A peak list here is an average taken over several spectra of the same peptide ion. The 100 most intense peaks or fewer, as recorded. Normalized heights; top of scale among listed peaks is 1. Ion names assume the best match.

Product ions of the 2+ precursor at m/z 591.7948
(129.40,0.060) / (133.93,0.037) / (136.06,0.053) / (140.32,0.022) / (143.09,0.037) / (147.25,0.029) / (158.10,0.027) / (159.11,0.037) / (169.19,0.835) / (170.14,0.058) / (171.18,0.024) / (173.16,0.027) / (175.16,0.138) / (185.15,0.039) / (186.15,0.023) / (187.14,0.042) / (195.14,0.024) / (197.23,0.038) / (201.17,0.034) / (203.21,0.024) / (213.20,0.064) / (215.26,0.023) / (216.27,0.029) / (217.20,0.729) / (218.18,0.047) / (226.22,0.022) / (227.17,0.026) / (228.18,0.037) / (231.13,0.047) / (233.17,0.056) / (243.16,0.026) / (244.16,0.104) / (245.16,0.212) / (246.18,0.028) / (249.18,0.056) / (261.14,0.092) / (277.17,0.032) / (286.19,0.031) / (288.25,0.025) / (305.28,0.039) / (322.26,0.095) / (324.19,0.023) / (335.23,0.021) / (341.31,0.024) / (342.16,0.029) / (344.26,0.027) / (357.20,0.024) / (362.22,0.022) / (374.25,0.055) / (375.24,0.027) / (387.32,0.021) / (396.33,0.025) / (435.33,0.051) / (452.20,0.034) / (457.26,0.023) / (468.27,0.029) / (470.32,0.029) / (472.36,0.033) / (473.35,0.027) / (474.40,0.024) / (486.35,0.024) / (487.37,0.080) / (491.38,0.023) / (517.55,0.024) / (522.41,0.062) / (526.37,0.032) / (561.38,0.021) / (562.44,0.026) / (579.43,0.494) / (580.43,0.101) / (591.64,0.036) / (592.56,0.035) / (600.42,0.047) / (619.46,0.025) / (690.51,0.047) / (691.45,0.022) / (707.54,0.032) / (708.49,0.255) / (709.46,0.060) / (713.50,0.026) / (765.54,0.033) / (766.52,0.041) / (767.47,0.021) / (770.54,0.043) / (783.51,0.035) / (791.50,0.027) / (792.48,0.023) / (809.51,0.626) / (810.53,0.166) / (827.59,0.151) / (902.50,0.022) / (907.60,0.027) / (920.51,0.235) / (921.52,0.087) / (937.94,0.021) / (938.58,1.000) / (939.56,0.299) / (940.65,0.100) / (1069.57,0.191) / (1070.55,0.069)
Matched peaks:
938.58  y8
217.20  a2
809.51  y7
579.43  y5
939.56  y8+i
708.49  y6
920.51  y8-18
245.16  b2
1069.57  y9
810.53  y7+i
175.16  y1
580.43  y5+i
322.26  y2
1070.55  y9+i
522.41  y4
709.46  y6+i
374.25  b3
435.33  y3
690.51  y6-18
305.28  y2-17
791.50  y7-18
227.17  b2-18
457.26  b4-18
561.38  y5-18
Suggested sequence: LMETEGSLFR, high
Bonds covered: 9 of 9

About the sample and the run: The specimen is from Zea mays. Note that fragmentation was by HCD. Fragment m/z values are accurate only to about 0.5.